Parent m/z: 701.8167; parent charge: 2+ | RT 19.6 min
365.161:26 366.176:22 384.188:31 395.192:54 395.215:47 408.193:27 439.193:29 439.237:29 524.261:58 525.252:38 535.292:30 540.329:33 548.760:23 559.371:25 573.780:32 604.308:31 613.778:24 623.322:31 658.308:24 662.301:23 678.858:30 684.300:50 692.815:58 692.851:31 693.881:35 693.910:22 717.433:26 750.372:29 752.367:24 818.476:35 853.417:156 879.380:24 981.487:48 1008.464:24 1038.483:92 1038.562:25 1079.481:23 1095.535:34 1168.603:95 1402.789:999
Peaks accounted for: y7 at 853.417 | precursor-H2O++ at 692.815 | y5 at 623.322 | y12++ at 658.308 | y6 at 752.367
Proposed peptides:
#1 SGYGGQTEVEYGR	99%
Mods: none
Calculated mass: 1401.6161 Da
Intensity explained: 12%
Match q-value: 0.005
Source protein: Uncharacterized protein At5g39570 (At5g39570, Q9FKA5)
Location: 126-138
Taxon: Arabidopsis thaliana
Termini: one end was not made by the enzyme
Stretches of unproven order: G2-Q6, V9-R13

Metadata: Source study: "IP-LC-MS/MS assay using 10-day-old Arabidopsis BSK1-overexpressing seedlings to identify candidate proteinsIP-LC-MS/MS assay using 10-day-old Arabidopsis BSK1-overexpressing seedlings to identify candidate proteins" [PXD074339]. Species sampled: Arabidopsis thaliana. Experimental condition: material: seedlings; time: 10 days; extract: anti-GFP immunoprecipitation. The digestion used trypsin. The peptide ions were fragmented by CID; the mass spectrometer was timsTOF Pro.